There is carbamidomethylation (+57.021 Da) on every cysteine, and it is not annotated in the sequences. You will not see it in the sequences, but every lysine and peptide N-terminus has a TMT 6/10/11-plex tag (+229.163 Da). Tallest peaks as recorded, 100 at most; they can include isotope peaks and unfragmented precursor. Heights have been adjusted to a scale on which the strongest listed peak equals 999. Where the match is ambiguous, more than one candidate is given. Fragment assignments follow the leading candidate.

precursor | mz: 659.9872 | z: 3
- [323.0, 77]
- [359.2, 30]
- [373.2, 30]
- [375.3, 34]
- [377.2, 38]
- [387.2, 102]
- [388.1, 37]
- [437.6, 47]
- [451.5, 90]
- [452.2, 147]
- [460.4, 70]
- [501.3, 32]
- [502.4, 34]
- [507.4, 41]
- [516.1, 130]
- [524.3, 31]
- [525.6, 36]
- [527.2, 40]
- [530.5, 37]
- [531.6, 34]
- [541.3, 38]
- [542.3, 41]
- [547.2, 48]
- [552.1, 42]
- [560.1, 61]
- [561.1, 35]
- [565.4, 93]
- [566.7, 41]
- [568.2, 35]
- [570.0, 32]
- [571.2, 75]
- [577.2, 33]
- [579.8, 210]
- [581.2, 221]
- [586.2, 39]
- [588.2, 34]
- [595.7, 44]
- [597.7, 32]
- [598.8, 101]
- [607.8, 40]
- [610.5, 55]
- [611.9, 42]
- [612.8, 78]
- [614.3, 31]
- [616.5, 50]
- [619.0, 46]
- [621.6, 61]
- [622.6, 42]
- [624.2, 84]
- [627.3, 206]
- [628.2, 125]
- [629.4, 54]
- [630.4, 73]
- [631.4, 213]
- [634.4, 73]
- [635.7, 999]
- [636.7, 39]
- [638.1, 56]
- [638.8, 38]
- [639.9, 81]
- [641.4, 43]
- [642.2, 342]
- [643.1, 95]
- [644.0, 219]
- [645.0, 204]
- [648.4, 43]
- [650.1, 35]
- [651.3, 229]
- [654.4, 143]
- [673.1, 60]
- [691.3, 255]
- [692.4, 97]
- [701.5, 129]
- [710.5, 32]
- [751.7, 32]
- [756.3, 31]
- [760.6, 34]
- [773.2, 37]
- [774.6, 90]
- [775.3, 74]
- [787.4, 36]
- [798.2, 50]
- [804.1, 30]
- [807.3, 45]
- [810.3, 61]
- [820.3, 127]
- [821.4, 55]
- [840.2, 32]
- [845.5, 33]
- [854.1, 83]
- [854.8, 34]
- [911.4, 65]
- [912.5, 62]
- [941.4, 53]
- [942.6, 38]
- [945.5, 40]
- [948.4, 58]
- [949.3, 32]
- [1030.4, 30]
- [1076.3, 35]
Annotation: 359.2 y3, 634.4 y6, 691.3 y7, 820.3 y8, 948.4 y9, 387.2 b4^2, 452.2 b5^2, 1030.4 b6, 516.1 b6^2, 579.8 b7^2, 701.5 b10^2, 854.1 b13^2, 627.3 b3-NH3, 635.7 b8-H2O^2 or b8-NH3^2, 692.4 y7+i, 821.4 y8+i, 949.3 y9+i
Candidate: REEEEQQEGGFASPR
Chance of being right: 99%
Calculated monoisotopic mass: 1976.9391 Da; Precursor mass error: +0.3 ppm; Matched intensity: 34%; Bonds covered: 9 of 14; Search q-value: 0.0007; Protein's organism: Homo sapiens; Neutral mass: 1976.940 Da; Stretches of unproven order: R1-E4, F11-A12, P14-R15

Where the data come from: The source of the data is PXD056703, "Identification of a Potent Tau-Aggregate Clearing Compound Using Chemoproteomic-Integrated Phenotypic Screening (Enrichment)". In terms of species, the sample is from Homo sapiens. Enzymatic digestion was performed using trypsin. Which instrument and fragmentation? Orbitrap Fusion Lumos and CID. Expect fragment mass errors of up to 0.5 m/z.